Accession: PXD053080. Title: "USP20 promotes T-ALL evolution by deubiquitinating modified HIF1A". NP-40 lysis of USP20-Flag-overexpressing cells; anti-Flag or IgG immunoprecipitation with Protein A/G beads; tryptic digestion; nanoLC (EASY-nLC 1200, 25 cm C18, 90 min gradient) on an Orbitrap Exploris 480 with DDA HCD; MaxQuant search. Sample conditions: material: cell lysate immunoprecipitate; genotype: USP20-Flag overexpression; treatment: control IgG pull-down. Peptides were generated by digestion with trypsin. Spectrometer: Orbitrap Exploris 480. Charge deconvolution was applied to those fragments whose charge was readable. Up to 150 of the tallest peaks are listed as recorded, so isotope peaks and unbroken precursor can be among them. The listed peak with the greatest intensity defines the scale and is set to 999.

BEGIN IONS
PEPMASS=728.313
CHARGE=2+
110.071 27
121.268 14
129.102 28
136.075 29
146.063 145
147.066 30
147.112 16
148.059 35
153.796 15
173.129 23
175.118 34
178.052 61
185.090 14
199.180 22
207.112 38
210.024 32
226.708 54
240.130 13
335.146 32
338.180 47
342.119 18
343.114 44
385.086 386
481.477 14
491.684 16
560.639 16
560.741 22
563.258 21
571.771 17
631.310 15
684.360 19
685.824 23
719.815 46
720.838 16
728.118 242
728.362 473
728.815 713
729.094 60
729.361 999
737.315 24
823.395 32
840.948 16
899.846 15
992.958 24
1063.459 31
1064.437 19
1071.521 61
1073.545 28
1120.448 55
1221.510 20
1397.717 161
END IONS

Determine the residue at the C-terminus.
Arginine, i.e. R.

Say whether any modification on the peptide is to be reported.
Yes: carbamidomethylation on C12.

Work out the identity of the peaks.
175.118 → y1
335.146 → y2
563.258 → y4
737.315 → y6
1063.459 → y9
1120.448 → y10
560.741 → y10^2
1221.510 → y11
207.112 → a2
136.075 → imm(Y)

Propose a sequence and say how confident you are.
AYTGPDNSSIDC[Carbamidomethyl]R
Certainty: 99%

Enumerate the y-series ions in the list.
y1, y2, y4, y6, y9, y10 and y11.

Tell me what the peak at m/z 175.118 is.
At m/z 175.118 the ion is y1, which denotes the last residue (R), charge 1+.

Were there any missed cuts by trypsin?
There are none.

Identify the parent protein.
Leukocyte receptor cluster member 8 (LENG8, Q96PV6), residues 779 to 791.